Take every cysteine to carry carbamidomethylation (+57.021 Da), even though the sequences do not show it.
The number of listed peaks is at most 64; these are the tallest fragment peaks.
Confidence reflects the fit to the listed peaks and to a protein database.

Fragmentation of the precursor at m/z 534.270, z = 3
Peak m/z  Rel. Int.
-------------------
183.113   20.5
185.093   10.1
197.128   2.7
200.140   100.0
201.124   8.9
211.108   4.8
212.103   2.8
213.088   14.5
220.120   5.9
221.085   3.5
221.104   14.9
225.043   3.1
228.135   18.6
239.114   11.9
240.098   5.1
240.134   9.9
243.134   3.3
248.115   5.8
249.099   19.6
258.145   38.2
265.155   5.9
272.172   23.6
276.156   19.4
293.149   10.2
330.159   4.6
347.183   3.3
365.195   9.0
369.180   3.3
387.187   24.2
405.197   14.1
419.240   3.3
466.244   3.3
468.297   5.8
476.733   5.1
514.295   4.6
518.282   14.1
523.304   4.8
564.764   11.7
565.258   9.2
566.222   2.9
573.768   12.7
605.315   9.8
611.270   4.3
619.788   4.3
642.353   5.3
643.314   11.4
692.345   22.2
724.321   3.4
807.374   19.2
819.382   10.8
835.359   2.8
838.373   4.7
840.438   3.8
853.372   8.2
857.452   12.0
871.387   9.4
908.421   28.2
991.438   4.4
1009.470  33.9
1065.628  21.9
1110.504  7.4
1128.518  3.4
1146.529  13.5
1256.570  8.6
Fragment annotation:
ion	m/z
y2 +EK	276.16
y3 +E	405.20
y4 +L	518.28
y5 +S	605.32
y6 +S	692.35
y7 +D	807.37
y8 +T	908.42
y9 +T	1009.47
y10 +H	1146.53
y10++	573.77
b2 +NI	228.14
y2-H2O	258.15
y3-H2O	387.19
y10-H2O	1128.52
y10-H2O++	564.76
y10-NH3++	565.26
y11-H2O	1256.57
b2-NH3	211.11
a2	200.14
SL-H2O internal	183.11
SL internal	201.12
HT-H2O internal	221.10
HT internal	239.11
LE internal	243.13
VQH internal	365.20
VQHT internal	466.24
First choice: NIVQHTTDSSLEEK (0.90)
Modifications: none
Elemental formula: C66H109N19O27
Calculated monoisotopic mass: 1599.7740 Da
Explained intensity: 64%
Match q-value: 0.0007
Protein: ESF1 homolog (ESF1, Q9H501)
Observed mass: 1599.788 Da

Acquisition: Material from Homo sapiens was analysed. Conditions of this sample: strain: SupT1; material: whole-cell lysate; dataset: whole-cell proteome. Protein cleavage by trypsin. Acquisition instrument: Q Exactive. The software merged each recognised isotope cluster into one peak at charge 1.